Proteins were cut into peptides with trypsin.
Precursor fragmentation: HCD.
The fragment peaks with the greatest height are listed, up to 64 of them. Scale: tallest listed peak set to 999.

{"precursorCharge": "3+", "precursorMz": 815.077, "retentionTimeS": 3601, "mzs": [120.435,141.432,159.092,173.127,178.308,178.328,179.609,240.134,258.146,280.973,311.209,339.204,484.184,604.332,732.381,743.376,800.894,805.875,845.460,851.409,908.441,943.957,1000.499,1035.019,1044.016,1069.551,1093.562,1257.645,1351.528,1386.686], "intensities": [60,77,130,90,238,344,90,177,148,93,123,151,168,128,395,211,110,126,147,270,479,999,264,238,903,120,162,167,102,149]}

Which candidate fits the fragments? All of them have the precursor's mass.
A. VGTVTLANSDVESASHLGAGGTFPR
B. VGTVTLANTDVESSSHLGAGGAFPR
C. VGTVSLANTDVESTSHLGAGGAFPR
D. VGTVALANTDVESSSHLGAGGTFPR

(C)

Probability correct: 0.99
Annotated peaks: 604.332 y6, 732.381 y8, 845.460 y9, 1069.551 y11, 1257.645 y13, 1386.686 y14, 743.376 y15++, 800.894 y16++, 851.409 y17++, 908.441 y18++, 943.957 y19++, 1000.499 y20++, 1044.016 y21++, 1093.562 y22++, 258.146 b3, 1035.019 y21-H2O++, 240.134 b3-H2O, 339.204 b4-H2O